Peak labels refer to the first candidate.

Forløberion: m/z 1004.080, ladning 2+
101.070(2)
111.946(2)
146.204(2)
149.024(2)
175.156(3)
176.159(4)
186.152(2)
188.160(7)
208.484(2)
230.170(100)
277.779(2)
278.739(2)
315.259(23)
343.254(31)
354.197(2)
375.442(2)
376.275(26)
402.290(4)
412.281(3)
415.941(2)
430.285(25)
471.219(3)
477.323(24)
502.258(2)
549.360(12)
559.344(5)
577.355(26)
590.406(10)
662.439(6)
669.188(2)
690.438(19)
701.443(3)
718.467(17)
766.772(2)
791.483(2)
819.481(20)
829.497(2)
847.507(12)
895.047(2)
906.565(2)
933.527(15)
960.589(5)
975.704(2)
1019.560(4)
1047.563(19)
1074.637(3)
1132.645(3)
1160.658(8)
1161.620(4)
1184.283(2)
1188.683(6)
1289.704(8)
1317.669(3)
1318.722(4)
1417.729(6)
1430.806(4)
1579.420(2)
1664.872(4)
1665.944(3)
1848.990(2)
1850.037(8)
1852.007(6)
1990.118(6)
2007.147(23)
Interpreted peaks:
y1: 376.275
y2: 477.323
y3: 590.406
y4: 718.467
y5: 847.507
y6: 960.589
y7: 1074.637
y8: 1188.683
y10: 1430.806
b1: 343.254
b2: 430.285
b3: 577.355
b4: 690.438
b5: 819.481
b6: 933.527
b7: 1047.563
b8: 1160.658
b9: 1289.704
y4-NH3: 701.443
y5-H2O: 829.497
b2-H2O: 412.281
b3-H2O: 559.344
a1: 315.259
a2: 402.290
a3: 549.360
a4: 662.439
a5: 791.483
parent: 2007.147
int. LENN: 471.219
immonium Q: 101.070
cleaved tag: 230.170
Peptide: [+229.1629]-ISFLENNLEQLTK[+229.1629]
Confidence: 0.99
Modified residues: a TMT 6/10/11-plex tag on the N-terminus and a TMT 6/10/11-plex tag on K13 | Chemical formula: C85[13C]8H153N19[15N]2O27 | Calculated monoisotopic mass: 2006.1454 Da | Bond coverage: 12 of 12 | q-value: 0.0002

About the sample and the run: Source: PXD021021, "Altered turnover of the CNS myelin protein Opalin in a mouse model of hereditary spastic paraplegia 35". The sample derives from Mus musculus. Sample details: material: brain myelin; mixed conditions: wild type and FA2H knockout at 6, 13 and 17 months. Protease used: trypsin. Spectra from LTQ Orbitrap Velos. Where isotope peaks gave a fragment's charge, it was converted to its singly charged m/z.